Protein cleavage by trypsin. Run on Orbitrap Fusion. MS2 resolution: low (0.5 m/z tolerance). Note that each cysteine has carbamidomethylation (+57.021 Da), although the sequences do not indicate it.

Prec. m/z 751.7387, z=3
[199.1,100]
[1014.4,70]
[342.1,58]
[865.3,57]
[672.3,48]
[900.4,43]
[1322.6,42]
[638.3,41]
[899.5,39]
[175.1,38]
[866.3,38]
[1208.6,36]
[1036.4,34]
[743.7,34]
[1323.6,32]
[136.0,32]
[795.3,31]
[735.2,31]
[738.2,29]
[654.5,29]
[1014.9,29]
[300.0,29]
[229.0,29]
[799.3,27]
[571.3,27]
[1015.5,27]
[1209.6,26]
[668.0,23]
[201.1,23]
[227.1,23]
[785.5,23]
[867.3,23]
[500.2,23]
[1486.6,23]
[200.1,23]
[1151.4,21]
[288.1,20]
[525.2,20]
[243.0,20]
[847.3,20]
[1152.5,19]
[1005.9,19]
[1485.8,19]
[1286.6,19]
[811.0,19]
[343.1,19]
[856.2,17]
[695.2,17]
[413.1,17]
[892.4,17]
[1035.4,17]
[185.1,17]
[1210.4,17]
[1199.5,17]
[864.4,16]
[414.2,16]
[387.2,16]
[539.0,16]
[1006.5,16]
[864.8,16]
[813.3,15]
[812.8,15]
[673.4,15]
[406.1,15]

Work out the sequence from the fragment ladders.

Precursor (3+) at m/z 751.7387: neutral mass 2252.194 Da.

y-ion ladder, read starting at the C-terminus, from H2O plus a proton (19.018):
y1 175.1: +156.1 = R
y2 288.1: +113.0 = L/I
y3 387.2: +99.1 = V
y4 500.2: +113.0 = L/I
y5 571.3: +71.1 = A
y6 672.3: +101.0 = T
y7 785.5: +113.2 = L/I
y8 899.5: +114.0 = N
y9 1014.4: +114.9 = D
y11 1208.6: +194.2 = possibly G + H, or P + P (order not shown)
y12 1322.6: +114.0 = N
y13 1485.8: +163.2 = Y
The whole peptide (MH+) lies 767.4 above the last y ion, matching residues not identified by this step

b ladder, starting at 1.007 for a proton, read from the N-terminus:
b2 227.1: +226.1 = possibly E + P, or L/I + L/I (order not shown)
b3 342.1: +115.0 = D

Joining the ladders at b 342.1 and y 1485.8: 426.3 = residues not identified by this step

Partial sequence: [226.1 Da]D[426.3 Da]YN[194.2 Da]DNLTALVLR. L = Leu or Ile.

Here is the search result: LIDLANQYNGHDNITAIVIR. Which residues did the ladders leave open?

- LI: calculated 226.168, observed 226.1
- LANQ: calculated 426.223, observed 426.3
- GH: calculated 194.080, observed 194.2
Its calculated mass is 2252.191 Da, and the precursor gives 2252.194.

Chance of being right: 0.99
Fragment annotation: y1 (175.1), y2 (288.1), y3 (387.2), y4 (500.2), y5 (571.3), y6 (672.3), y7 (785.5), y8 (899.5), y9 (1014.4), y11 (1208.6), y12 (1322.6), y13 (1485.8), y13^2+ (743.7), y15^2+ (864.4), y16^2+ (900.4), y17^3+ (638.3), b2 (227.1), b3 (342.1), b13^2+ (735.2), a2 (199.1), imm(Y) (136.0), y6 13C (673.4), y11 13C (1209.6), y12 13C (1323.6)